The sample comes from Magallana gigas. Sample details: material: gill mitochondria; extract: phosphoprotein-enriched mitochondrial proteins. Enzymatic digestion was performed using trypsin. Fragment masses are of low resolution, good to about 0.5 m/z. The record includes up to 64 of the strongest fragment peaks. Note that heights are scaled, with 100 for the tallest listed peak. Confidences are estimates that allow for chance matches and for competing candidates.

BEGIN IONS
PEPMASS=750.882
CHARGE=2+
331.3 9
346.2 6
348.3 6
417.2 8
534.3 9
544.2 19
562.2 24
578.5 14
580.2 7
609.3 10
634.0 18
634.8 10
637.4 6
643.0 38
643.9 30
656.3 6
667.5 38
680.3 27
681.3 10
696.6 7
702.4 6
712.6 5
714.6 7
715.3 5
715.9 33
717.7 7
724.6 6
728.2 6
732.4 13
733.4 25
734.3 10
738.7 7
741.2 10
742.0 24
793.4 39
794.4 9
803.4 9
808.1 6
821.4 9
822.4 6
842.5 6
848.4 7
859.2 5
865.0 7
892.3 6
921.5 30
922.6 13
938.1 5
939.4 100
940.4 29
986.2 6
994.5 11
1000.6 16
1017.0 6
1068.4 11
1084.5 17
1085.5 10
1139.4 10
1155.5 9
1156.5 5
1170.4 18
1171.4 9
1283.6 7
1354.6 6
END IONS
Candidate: SEEAYKLAYDIAK
P(correct): 0.99
Also possible: none found
Mods: none; Theoretical neutral mass: 1499.7508 Da; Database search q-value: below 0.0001; Measured neutral mass: 1499.749 Da; Order taken from the database: S1-E2, Y9-D10
Fragment ions: 793.4 y7, 643.0 y11²⁺, 921.5 y8, 680.3 y6, 742.0 precursor-H2O²⁺, 562.2 b5-H2O, 1170.4 b10, 1084.5 y9, 578.5 y10²⁺, 922.6 y8 isotope, 1085.5 y9 isotope, 609.3 y5, 681.3 y6 isotope, 821.4 b7, 803.4 b7-H2O, 1155.5 y10, 794.4 y7 isotope, 1171.4 b10 isotope, 331.3 y3, 417.2 b4, 1283.6 b11, 580.2 b5, 892.3 b8, 346.2 b3, 822.4 b7 isotope, 1354.6 b12, 1156.5 y10 isotope